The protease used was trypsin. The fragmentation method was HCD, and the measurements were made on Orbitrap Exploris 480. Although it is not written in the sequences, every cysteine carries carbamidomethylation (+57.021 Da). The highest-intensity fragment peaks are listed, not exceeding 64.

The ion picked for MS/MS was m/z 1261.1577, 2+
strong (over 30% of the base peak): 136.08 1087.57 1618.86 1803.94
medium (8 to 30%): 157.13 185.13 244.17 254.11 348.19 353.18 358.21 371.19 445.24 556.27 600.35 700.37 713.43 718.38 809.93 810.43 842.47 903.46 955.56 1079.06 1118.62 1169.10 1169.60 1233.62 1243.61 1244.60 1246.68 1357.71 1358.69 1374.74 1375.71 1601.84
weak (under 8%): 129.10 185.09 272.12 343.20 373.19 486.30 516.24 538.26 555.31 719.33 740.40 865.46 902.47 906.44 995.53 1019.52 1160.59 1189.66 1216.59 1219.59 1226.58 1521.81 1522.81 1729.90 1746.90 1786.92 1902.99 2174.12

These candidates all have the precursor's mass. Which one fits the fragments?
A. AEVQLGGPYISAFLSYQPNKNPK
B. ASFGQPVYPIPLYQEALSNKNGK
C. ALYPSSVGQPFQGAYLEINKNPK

Which one? C, ALYPSSVGQPFQGAYLEINKNPK.

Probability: 0.99
Ions assigned: y(2) at 244.17; y(3) at 358.21; y(4) at 486.30; y(5) at 600.35; y(6) at 713.43; y(7) at 842.47; y(8) at 955.56; y(9) at 1118.62; y(10) at 1189.66; y(11) at 1246.68; y(12) at 1374.74; y(13) at 1521.81; y(14) at 1618.86; y(14)++ at 809.93; y(16) at 1803.94; y(16)++ at 902.47; y(17) at 1902.99; y(18)++ at 995.53; y(20) at 2174.12; y(20)++ at 1087.57; y(21)++ at 1169.10; b(2) at 185.13; b(3) at 348.19; b(4) at 445.24; b(7) at 718.38; b(9) at 903.46; y(1)-H2O at 129.10; y(12)-NH3 at 1357.71; y(14)-NH3 at 1601.84; y(15)-NH3 at 1729.90; y(15)-NH3++ at 865.46; y(16)-NH3 at 1786.92; y(20)-NH3++ at 1079.06; y(21)-NH3++ at 1160.59; b(7)-H2O at 700.37; a(2) at 157.13; internal PS at 185.09; internal PSS-H2O at 254.11; internal PSS at 272.12; internal PSSV at 371.19; internal QPF at 373.19; internal PSSVGQ at 556.27; imm(Y) at 136.08; y(14)++ isotope at 810.43; y(21)++ isotope at 1169.60; y(13) isotope at 1522.81